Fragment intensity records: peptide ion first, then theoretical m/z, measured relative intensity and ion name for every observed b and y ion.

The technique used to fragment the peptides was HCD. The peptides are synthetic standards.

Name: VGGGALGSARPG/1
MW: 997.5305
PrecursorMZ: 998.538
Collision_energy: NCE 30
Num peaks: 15
173.092 6 y2
329.193 7 y3
342.177 13 b5
400.230 12 y4
455.261 18 b6
487.262 5 y5
512.283 6 b7
544.284 9 y6
599.315 8 b8
657.368 5 y7
670.352 10 b9
728.405 5 y8
826.453 100 b10
842.448 9 y10
923.506 6 b11

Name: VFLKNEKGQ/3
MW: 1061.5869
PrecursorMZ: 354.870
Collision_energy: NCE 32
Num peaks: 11
147.076 28 y1
204.098 23 y2
247.144 8 b2
332.193 68 y3
352.190 40 y6++
408.732 13 y7++
461.235 32 y4
482.267 9 y8++
575.278 100 y5
703.373 97 y6
816.457 11 y7

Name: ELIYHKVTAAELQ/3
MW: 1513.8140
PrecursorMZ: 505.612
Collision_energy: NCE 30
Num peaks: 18
147.076 40 y1
243.134 95 b2
260.160 5 y2
356.218 20 b3
492.779 3 b8++
498.777 3 y9++
528.298 10 b9++
563.816 23 b10++
628.338 100 b11++
656.340 10 b5
684.880 42 b12++
784.435 10 b6
883.504 12 b7
984.551 5 b8
996.547 7 y9
1055.588 3 b9
1126.625 12 b10
1255.668 18 b11

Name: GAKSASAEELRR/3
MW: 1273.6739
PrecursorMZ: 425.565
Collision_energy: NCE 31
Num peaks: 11
129.066 3 b2
175.119 10 y1
222.656 6 y3++
287.177 4 y4++
344.193 2 b4
387.217 2 y6++
430.733 8 y7++
444.304 1 y3
466.251 20 y8++
509.767 100 y9++
573.815 20 y10++